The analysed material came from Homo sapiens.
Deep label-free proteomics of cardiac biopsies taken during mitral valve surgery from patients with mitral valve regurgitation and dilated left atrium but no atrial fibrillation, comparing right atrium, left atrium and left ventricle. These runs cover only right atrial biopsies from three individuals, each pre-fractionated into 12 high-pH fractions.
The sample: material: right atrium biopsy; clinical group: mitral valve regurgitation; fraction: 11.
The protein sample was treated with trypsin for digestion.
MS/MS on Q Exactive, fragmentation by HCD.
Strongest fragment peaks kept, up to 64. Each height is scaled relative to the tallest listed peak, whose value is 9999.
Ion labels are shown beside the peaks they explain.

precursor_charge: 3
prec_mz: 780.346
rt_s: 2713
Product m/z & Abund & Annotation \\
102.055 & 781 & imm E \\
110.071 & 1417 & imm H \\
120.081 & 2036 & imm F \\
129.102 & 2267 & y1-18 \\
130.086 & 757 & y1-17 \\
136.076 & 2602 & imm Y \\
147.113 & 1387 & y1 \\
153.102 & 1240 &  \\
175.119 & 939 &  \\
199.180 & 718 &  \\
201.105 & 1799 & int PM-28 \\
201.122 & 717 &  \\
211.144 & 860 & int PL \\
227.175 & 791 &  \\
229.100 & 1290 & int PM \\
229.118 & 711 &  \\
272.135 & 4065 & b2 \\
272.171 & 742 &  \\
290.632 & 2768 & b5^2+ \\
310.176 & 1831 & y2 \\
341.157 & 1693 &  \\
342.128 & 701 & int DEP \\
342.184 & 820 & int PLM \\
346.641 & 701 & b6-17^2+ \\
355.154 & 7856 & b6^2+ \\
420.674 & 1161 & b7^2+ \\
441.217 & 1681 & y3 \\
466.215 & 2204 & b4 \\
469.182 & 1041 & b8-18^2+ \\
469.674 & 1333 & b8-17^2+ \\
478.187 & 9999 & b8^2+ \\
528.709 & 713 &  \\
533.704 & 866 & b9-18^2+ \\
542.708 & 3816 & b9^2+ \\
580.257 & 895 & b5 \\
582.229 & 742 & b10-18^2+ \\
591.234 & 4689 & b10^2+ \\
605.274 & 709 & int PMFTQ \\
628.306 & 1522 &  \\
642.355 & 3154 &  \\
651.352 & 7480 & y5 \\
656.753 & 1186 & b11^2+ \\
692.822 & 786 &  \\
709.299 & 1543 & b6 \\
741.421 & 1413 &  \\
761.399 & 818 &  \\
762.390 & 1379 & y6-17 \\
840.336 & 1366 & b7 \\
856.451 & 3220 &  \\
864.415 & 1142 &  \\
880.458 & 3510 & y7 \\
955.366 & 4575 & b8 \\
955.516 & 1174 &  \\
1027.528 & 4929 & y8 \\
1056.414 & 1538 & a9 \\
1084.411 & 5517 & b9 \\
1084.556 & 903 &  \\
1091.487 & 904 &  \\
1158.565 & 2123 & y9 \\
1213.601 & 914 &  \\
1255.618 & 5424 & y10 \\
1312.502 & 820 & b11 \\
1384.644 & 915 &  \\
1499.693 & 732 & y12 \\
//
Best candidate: RN[Deamidated]GHNEMDEPMFTQPLMYK
Est. probability: 90%
Modifications: deamidation on N2
Formula: C100H151N27O32S3
Calculated mass: 2338.0181 Da
Intensity explained: 81%
Bonds covered: 14 of 18
From protein: 2-oxoglutarate dehydrogenase complex component E1 (OGDH, Q02218)
Residues whose order the peaks leave open: R1-N2, G3-H4, T13-Q14, P15-L16